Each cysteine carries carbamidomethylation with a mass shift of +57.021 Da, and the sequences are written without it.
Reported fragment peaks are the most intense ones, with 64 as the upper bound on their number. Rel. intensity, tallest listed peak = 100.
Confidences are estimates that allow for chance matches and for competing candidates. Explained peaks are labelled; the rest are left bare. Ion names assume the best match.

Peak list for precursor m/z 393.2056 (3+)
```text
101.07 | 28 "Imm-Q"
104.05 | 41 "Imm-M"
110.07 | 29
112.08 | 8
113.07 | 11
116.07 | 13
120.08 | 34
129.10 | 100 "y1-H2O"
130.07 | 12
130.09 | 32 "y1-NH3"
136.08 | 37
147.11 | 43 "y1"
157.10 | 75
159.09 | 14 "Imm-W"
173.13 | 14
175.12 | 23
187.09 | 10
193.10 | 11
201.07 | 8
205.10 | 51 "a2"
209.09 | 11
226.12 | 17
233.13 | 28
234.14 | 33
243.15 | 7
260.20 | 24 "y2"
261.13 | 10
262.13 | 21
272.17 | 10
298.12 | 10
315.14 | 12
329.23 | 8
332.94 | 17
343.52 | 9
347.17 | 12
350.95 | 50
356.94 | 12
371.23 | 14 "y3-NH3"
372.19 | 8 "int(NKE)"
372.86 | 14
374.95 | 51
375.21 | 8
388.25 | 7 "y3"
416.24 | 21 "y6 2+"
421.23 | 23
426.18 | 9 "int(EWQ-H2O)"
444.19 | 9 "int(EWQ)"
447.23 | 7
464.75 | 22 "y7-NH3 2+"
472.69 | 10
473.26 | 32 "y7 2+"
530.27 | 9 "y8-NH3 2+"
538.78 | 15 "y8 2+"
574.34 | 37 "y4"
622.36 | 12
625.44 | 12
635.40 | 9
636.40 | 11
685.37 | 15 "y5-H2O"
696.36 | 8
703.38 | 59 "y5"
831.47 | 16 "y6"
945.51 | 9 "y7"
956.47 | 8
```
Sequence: TMNKEWQLK [99%]
Modified residues: none; Formula: C52H84N14O15S; Calculated monoisotopic mass: 1176.5961 Da; Intensity explained: 46%; From protein: Cytochrome c oxidase subunit 5A, mitochondrial (COX5A, P00424); Residues: 123-131; Organism: Saccharomyces cerevisiae; Precursor neutral mass: 1176.595 Da

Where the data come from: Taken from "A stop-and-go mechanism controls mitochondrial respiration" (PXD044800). organism=Saccharomyces cerevisiae. Conditions of this sample: material: mitochondria. enzyme=trypsin. Instrument used: Orbitrap Exploris 480.